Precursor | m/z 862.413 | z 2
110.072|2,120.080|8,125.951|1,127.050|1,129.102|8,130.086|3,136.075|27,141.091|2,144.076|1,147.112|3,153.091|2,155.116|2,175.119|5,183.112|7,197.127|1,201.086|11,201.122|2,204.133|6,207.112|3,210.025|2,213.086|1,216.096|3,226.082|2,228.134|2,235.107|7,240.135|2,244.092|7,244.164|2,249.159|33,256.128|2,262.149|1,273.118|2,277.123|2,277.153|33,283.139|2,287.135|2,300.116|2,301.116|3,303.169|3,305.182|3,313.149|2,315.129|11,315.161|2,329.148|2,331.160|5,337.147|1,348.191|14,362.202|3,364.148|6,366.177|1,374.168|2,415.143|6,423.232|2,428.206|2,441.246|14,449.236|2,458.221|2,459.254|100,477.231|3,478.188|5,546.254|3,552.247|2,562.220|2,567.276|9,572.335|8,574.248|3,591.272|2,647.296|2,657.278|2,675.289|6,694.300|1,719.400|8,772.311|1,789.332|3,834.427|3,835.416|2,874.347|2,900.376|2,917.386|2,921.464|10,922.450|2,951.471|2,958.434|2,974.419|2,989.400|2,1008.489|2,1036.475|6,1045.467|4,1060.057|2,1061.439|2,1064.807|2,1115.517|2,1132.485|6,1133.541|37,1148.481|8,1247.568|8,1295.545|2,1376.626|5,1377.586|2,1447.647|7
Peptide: IYAENPDSDFLPGTGK
Assignment confidence: 0.99
Modifications: none
Chemical formula: C77H114N18O27
Explained intensity: 76%
Bonds covered: 14 of 15
Precursor neutral mass: 1722.811 Da
Order not shown by the fragments: I1-Y2
Fragment assignments:
120.080,F immonium
129.102,y1-H2O
130.086,y1-NH3
136.075,Y immonium
147.112,y1
201.086,int(AE)
204.133,y2
207.112,int(YA-CO)
213.086,int(PD)
216.096,int(GTG)
226.082,int(EN-H2O)
235.107,int(YA)
244.092,int(EN)
249.159,a2
256.128,int(PGT)
277.153,b2
300.116,int(PDS)
305.182,y3
313.149,int(PGTG)
315.129,int(AEN)
348.191,b3
362.202,y4
364.148,int(YAE)
415.143,int(PDSD)
441.246,y5-H2O
449.236,a4
459.254,y5
477.231,b4
478.188,int(YAEN)
567.276,y11²⁺
572.335,y6
574.248,b5-NH3
591.272,b5
719.400,y7
834.427,y8
921.464,y9
1036.475,y10
1115.517,y11-H2O
1133.541,y11
1247.568,y12
1376.626,y13
1447.647,y14

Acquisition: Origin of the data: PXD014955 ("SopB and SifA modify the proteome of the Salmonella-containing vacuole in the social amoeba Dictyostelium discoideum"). The study covers Dictyostelium discoideum and Salmonella enterica subsp. enterica serovar Typhimurium str. 14028S. The sample: fraction: gel slice 5. The proteins were cleaved with trypsin. The peptide ions were fragmented by HCD; the mass spectrometer was Q Exactive.